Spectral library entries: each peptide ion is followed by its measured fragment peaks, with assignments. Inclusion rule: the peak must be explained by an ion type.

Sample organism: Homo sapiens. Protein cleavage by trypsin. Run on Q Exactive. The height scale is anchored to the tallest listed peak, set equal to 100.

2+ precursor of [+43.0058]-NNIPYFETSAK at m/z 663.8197
(120.08,5) = immonium F
(129.10,8) = y1-18
(136.08,5) = immonium Y
(147.11,10) = y1
(158.06,33) = b1
(200.14,8) = y2-18
(211.14,9) = internal IP
(218.15,3) = y2
(233.13,12) = internal PY-28
(255.07,34) = b2-17
(261.12,16) = internal PY
(272.10,88) = b2
(305.18,6) = y3
(357.19,8) = a3
(385.18,3) = b3
(406.23,15) = y4
(535.27,7) = y5
(537.24,11) = internal PYFE
(682.34,14) = y6
(845.41,11) = y7
(942.46,100) = y8
Match confidence: highly likely

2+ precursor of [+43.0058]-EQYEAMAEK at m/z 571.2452
(130.09,18) = y1-17
(136.08,58) = immonium Y
(145.06,41) = a1
(147.11,50) = y1
(173.06,66) = b1
(201.09,22) = internal EA
(203.08,17) = internal AM
(258.14,35) = y2-18
(276.16,28) = y2
(284.09,9) = b2-17
(293.11,23) = internal YE
(301.11,23) = b2
(314.12,14) = internal EAM-18
(332.13,15) = internal EAM
(347.19,67) = y3
(364.15,30) = internal YEA
(464.18,8) = b3
(476.22,31) = y8-18^2+
(478.23,52) = y4
(549.27,100) = y5
(660.30,30) = y6-18
(678.31,72) = y6
(841.37,73) = y7
(952.41,19) = y8-17
Match confidence: highly likely

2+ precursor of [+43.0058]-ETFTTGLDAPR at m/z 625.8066
(120.08,32) = immonium F
(143.12,3) = internal GL-28
(145.06,19) = a1
(171.11,3) = internal GL
(173.06,50) = b1
(175.12,20) = y1
(221.13,22) = internal TF-28
(231.11,4) = internal TF-18
(249.12,16) = internal TF
(255.15,22) = y2-17
(256.09,43) = b2-18
(272.17,29) = y2
(274.10,31) = b2
(332.16,12) = internal TFT-18
(343.21,82) = y3
(350.17,3) = internal TFT
(403.16,11) = b3-18
(421.17,3) = b3
(458.24,25) = y4
(571.32,16) = y5
(628.34,80) = y6
(729.39,76) = y7
(830.44,100) = y8
(977.51,27) = y9
(1078.56,21) = y10
Match confidence: highly likely